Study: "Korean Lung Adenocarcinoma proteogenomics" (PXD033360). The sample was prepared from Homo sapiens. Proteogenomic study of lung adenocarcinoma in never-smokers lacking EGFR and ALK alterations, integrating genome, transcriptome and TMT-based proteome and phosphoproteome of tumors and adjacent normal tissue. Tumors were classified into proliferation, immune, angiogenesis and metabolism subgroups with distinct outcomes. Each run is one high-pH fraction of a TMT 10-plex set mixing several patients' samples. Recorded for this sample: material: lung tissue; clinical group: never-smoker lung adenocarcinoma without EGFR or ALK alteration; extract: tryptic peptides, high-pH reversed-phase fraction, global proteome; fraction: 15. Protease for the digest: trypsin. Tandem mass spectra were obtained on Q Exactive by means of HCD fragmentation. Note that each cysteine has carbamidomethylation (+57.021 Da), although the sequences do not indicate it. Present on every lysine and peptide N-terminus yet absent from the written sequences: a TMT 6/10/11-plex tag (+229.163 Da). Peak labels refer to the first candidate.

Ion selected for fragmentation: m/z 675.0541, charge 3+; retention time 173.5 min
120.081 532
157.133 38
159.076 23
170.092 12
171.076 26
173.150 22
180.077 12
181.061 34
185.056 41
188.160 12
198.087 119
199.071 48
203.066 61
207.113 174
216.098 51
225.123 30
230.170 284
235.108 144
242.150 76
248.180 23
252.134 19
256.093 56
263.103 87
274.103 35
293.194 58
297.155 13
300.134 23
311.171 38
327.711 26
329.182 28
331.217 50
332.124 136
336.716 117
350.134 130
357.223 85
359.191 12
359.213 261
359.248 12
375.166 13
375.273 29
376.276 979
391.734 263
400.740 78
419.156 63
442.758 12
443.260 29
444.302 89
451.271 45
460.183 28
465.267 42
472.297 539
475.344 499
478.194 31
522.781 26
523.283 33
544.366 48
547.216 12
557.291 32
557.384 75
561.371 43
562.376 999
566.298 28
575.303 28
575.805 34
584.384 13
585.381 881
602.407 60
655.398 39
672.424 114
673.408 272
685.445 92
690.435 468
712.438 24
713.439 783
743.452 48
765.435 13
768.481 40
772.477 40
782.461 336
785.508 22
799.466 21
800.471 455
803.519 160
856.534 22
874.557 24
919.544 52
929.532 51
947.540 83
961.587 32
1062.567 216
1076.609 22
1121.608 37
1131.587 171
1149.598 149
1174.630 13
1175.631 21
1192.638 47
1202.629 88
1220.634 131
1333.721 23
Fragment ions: 376.276 = y(1)+ +K, 475.344 = y(2)+ +V, 562.376 = y(3)+ +S, 690.435 = y(4)+ +Q, 803.519 = y(5)+ +L, 874.557 = y(6)+ +A, 961.587 = y(7)+ +S, 1076.609 = y(8)+ +D, 359.213 = b(1)+ +E, 472.297 = b(2)+ +L, 585.381 = b(3)+ +L, 713.439 = b(4)+ +Q, 800.471 = b(5)+ +S, 947.540 = b(6)+ +F, 1062.567 = b(7)+ +D, 1149.598 = b(8)+ +S, 1220.634 = b(9)+ +A, 1333.721 = b(10)+ +L, 359.248 = y(1)-NH3+, 544.366 = y(3)-H2O+, 672.424 = y(4)-H2O+, 673.408 = y(4)-NH3+, 336.716 = y(4)-H2O++, 785.508 = y(5)-H2O+, 782.461 = b(5)-H2O+, 929.532 = b(6)-H2O+, 1131.587 = b(8)-H2O+, 1202.629 = b(9)-H2O+, 331.217 = a(1)+, 444.302 = a(2)+, 557.384 = a(3)+, 685.445 = a(4)+, 772.477 = a(5)+, 919.544 = a(6)+, 1121.608 = a(8)+, 1192.638 = a(9)+, 159.076 = int(SA), 185.056 = int(DS-H2O), 198.087 = int(QS-H2O), 203.066 = int(DS), 207.113 = int(SF-CO), 216.098 = int(QS), 235.108 = int(SF), 242.150 = int(LQ), 256.093 = int(DSA-H2O), 263.103 = int(FD), 274.103 = int(DSA), 311.171 = int(LQS-H2O), 329.182 = int(LQS), 332.124 = int(SFD-H2O), 350.134 = int(SFD), 478.194 = int(QSFD), 120.081 = immonium F, 230.170 = whole tag
Top candidate: ELLQSFDSALQSVK (secure)
Formula: C85[13C]8H153N19[15N]2O28
Precursor error: +0.1 ppm
Explained intensity: 86%
Cleavages seen: 13 of 13
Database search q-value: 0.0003
Protein: E3 SUMO-protein ligase RanBP2 (RANBP2, P49792)
Protein positions: 257-270
Protein's organism: Homo sapiens
Neutral mass: 2022.140 Da
Order taken from the database: none